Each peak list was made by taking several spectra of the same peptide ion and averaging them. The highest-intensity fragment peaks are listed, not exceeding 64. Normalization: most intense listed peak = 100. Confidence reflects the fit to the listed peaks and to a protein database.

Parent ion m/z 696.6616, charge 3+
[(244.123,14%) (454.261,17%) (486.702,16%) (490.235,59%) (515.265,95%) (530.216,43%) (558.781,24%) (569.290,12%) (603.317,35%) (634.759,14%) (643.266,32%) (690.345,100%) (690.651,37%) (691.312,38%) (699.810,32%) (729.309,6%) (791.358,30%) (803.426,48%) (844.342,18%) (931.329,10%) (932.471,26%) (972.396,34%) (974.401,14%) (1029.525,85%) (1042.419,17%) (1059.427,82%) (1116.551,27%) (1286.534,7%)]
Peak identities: {"244.123": "b2", "454.261": "b4", "486.702": "b8^2", "490.235": "y3", "515.265": "y8^2", "530.216": "b9^2", "558.781": "y9^2", "569.290": "b5", "603.317": "y4", "634.759": "b11-17^2", "643.266": "b11^2", "690.345": "y5", "690.651": "prec-18^3", "699.810": "b12^2", "729.309": "b6", "791.358": "b14-17^2", "803.426": "y6", "844.342": "b7", "932.471": "y7", "972.396": "b8", "1029.525": "y8", "1059.427": "b9", "1116.551": "y9"}
ID: KDPLDC(+57.02)DQSPEISLWER
Certainty: 99%
Could also be: nothing close
Mods: carbamidomethylation on C6
Chemical formula: C89H138N24O32S
Intensity explained: 91%
Residues the ladder does not order: K1-D2, P3-L4, W15-R17

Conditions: The sample is from Zea mays. Fragmentation | CID.